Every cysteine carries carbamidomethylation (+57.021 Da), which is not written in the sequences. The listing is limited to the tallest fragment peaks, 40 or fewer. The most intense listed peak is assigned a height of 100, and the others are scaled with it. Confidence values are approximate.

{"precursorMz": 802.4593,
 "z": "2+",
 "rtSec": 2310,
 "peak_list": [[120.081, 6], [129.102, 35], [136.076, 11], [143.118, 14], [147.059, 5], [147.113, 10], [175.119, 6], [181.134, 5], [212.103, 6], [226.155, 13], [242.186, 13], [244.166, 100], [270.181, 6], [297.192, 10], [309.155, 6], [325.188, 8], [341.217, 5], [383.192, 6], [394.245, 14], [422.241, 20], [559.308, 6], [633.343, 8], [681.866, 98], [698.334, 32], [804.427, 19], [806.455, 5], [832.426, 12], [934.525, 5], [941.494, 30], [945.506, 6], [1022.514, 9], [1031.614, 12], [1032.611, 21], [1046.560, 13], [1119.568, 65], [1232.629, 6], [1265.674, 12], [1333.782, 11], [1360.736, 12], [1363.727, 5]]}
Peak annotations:
- 147.113: y1
- 244.166: y2
- 559.308: y5
- 941.494: y9
- 1265.674: y13
- 633.343: y13 2+
- 681.866: y14 2+
- 242.186: b2
- 1360.736: b14
- 129.102: y1-H2O
- 226.155: y2-H2O
- 212.103: int PGG
- 309.155: int PPGG
- 325.188: int PGGI
- 383.192: int PGID
- 422.241: int PPGGI
Peptide call: KLPPGGIPGIDLSDPK [90%]
Mods: none
Calculated monoisotopic mass: 1602.8981 Da
Mass error: +3.7 ppm
Bond coverage: 6 of 15

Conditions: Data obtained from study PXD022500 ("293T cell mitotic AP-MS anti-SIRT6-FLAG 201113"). This one is from Homo sapiens. Sample details: strain: HEK293T; material: cells; treatment: paclitaxel (mitotic arrest); time: mitosis; medium: DMEM with 10% fetal bovine serum; extract: anti-FLAG immunoprecipitation, in-gel digest. Proteins were cut into peptides with trypsin. Fragmentation was carried out by HCD, with Q Exactive HF as the instrument.